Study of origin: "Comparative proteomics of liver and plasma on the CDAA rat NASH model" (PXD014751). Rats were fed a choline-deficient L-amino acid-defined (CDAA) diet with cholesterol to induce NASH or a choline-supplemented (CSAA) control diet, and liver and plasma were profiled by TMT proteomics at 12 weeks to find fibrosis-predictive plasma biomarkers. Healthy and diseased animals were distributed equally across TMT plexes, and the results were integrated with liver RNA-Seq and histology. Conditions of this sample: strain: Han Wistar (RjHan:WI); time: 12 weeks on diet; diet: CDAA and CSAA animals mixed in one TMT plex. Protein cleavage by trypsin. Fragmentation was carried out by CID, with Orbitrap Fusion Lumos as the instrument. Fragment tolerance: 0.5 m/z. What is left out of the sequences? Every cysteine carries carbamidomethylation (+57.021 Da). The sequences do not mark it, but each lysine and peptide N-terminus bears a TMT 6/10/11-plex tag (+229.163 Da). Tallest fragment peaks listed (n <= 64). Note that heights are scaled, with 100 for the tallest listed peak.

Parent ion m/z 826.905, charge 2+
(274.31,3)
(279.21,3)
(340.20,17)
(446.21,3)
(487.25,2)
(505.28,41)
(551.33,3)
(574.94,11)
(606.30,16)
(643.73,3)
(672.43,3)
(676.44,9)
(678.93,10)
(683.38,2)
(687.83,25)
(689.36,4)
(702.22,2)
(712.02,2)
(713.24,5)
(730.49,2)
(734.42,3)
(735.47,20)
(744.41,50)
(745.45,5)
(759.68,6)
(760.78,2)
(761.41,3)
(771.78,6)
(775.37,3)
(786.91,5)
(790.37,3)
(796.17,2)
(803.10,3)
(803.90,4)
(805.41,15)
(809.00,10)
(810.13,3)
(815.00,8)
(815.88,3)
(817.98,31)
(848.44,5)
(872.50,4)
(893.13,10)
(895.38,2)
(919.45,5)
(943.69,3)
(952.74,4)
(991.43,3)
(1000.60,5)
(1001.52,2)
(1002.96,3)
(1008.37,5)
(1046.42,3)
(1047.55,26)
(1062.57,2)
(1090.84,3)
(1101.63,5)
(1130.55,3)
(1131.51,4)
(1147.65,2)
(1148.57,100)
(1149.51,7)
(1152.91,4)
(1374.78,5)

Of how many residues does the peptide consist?
The peptide is 12 residues long.

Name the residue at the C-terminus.
Phenylalanine, written F.

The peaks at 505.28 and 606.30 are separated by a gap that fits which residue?
The two peaks differ by 101.02; this matches threonine (T), residue mass 101.05.

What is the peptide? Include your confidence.
1. DAM[+15.9949]LENQTPELF [99%]

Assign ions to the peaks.
279.21 = y2; 505.28 = y4; 606.30 = y5; 734.42 = y6; 848.44 = y7; 676.44 = b4; 805.41 = b5; 919.45 = b6; 1047.55 = b7; 1148.57 = b8; 1374.78 = b10; 487.25 = y4-H2O; 1130.55 = b8-H2O; 1131.51 = b8-NH3; 817.98 = prec-H2O++; 1149.51 = b8 M+1